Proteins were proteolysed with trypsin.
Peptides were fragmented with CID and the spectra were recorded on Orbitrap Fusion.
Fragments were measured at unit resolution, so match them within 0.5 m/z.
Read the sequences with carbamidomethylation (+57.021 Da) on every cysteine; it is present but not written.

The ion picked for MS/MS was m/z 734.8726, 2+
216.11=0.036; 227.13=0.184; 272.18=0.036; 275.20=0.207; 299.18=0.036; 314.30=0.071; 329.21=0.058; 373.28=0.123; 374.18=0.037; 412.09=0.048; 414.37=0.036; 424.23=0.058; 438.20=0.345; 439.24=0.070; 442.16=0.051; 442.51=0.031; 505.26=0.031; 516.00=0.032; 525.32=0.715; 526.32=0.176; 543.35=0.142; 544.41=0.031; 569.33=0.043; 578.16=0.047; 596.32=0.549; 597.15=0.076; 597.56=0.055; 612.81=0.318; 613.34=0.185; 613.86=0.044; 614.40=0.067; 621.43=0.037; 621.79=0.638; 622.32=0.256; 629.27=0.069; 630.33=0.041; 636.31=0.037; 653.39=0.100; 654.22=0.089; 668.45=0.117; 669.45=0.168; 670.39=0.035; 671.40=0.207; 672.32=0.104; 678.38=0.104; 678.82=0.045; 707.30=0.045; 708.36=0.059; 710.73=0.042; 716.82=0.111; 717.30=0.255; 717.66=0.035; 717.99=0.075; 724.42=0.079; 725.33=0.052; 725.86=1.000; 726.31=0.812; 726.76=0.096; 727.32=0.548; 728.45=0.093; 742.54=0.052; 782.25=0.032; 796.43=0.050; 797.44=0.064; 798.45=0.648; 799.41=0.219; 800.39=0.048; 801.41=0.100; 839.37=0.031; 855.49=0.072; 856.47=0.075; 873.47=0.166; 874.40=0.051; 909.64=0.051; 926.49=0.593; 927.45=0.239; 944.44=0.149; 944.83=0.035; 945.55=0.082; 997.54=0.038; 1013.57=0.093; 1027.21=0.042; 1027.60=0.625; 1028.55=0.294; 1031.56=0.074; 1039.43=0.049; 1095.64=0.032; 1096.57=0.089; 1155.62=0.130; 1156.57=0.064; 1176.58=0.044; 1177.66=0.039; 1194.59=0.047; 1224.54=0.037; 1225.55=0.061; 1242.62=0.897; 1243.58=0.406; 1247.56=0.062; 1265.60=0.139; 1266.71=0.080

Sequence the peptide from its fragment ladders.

Precursor record: m/z 734.8726 | charge 2+ | neutral mass 1467.731 Da.

y-ion ladder, read starting at the C-terminus, from H2O plus a proton (19.018):
y? 275.20: +256.18 = tentatively K/Q + K/Q
y? 438.20: +163.00 = Y
y? 525.32: +87.12 = S
y? 596.32: +71.00 = A
y? 727.32: +131.00 = M
y? 798.45: +71.13 = A
y? 926.49: +128.04 = K/Q
y? 1027.60: +101.11 = T
y? 1155.62: +128.02 = K/Q
y? 1242.62: +87.00 = S
Gap between the last y ion and the whole peptide (MH+): 226.12 = tentatively E + P, or L/I + L/I, order unknown

b ions read from the N-terminal end; the starting point is a proton (1.007):
b2 227.13: +226.12 = tentatively E + P, or L/I + L/I, order unknown
b3 314.30: +87.17 = S
b5 543.35: +229.05 = tentatively D + N, or K/Q + T, order unknown
b6 671.40: +128.05 = K/Q
b7 742.54: +71.14 = A
b8 873.47: +130.93 = M
b9 944.44: +70.97 = A
b10 1031.56: +87.12 = S
b11 1194.59: +163.03 = Y
b12 1265.60: +71.01 = A
What is left from the last b ion to MH+ less water: 185.13 = tentatively A + N, or G + K/Q, order unknown

The steps fix [226.12]S(K/Q)T(K/Q)AMASYA[185.13], where a mass stands for residues that they leave open.

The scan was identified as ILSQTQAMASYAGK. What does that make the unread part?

- IL: calculated 226.168, observed 226.12
- GK: calculated 185.116, observed 185.13
Its calculated mass is 1467.739 Da, and the precursor gives 1467.731.

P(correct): 0.99
Fragment ions: p-H2O++ at 725.86, y12+ at 1242.62, y5+ at 525.32, y8+ at 798.45, y12++ at 621.79, y10+ at 1027.60, y9+ at 926.49, y6+ at 596.32, y7+ at 727.32, y12+ iso1 at 1243.58, y4+ at 438.20, y10+ iso1 at 1028.55, y8+ iso1 at 799.41, y3+ at 275.20, b6+ at 671.40, b2+ at 227.13, y13-H2O++ at 669.45, b8+ at 873.47, b9+ at 944.44, b5+ at 543.35, b12+ at 1265.60, y11+ at 1155.62, b6+ iso1 at 672.32, y13++ at 678.38, b6-H2O+ at 653.39, y7+ iso1 at 728.45, b10-H2O+ at 1013.57, b12+ iso1 at 1266.71, b7-H2O+ at 724.42, y6+ iso1 at 597.15, b8-NH3+ at 856.47, b10+ at 1031.56, b8-H2O+ at 855.49, b3+ at 314.30, y4+ iso1 at 439.24, y11+ iso1 at 1156.57, b12-H2O+ at 1247.56, y12-NH3+ at 1225.55, b4-H2O+ at 424.23, b7+ at 742.54, b8+ iso1 at 874.40, b11+ at 1194.59, b11-H2O+ at 1176.58, y12-H2O+ at 1224.54, a4+ at 414.37, b5+ iso1 at 544.41